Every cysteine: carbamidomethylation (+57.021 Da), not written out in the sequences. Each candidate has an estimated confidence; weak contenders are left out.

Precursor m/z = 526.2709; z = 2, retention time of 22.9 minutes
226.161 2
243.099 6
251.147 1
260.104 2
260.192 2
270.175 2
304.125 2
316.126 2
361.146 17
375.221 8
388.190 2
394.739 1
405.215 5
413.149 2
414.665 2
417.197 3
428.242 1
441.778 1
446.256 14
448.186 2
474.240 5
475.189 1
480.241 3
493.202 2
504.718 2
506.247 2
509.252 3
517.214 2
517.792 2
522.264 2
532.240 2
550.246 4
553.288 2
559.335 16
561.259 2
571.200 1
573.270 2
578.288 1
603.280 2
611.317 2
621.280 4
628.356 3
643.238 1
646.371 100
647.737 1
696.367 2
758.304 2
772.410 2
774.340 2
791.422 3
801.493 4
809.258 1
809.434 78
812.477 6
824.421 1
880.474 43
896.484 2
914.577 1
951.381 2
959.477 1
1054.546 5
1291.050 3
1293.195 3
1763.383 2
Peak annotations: 260.192 y2 | 375.221 y3 | 446.256 y4 | 559.335 y5 | 646.371 y6 | 809.434 y7 | 405.215 y7²⁺ | 880.474 y8 | 493.202 b5 | 428.242 y4-H2O | 628.356 y6-H2O | 791.422 y7-H2O | 475.189 b5-H2O | 774.340 b8-H2O
Likeliest peptide: GNAYSLADLK
Probability: 0.99
Modified residues: none; Mass error: -7.0 ppm; Protein: Glutathione peroxidase (PDIGIT_LOCUS5398, A0A9W4XPA6); Protein's organism: Periconia digitata; Order not fixed by the main ion series: G1-N2, L9-K10

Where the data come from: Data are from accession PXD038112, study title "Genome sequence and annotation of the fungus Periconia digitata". Species: Periconia digitata. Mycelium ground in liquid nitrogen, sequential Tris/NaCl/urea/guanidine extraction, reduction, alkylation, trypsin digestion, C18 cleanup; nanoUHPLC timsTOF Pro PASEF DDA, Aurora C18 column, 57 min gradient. Peptides were generated by digestion with trypsin. Tandem mass spectra were obtained on timsTOF Pro.